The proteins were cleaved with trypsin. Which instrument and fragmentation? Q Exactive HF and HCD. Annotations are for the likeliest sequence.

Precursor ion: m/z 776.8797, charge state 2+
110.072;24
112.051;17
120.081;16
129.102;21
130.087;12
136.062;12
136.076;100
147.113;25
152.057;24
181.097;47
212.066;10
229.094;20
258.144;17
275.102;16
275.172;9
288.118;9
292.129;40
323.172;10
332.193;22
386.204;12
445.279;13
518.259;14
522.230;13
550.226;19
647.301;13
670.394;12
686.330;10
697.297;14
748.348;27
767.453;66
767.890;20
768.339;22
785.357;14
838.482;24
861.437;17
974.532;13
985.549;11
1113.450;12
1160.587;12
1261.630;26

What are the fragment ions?
y1-H2O 129.102, y1-NH3 130.087, imm Y 136.076, y1 147.113, y2-NH3 258.144, b2-NH3 275.102, y2 275.172, int. TGE 288.118, b2 292.129, y3-NH3 386.204, y4 518.259, y5 647.301, y6 748.348, y7 861.437, y10 1160.587, y11 1261.630

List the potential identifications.
YQTGELLTEDQQK
Confidence: 0.99
Likely interfering peptide: QATEHFAPPQLGQK, charge 2, m/z 776.40; its peaks: y3 332.193, y4 445.279, y6 670.394, b7 785.357, y8 838.482, y9 985.549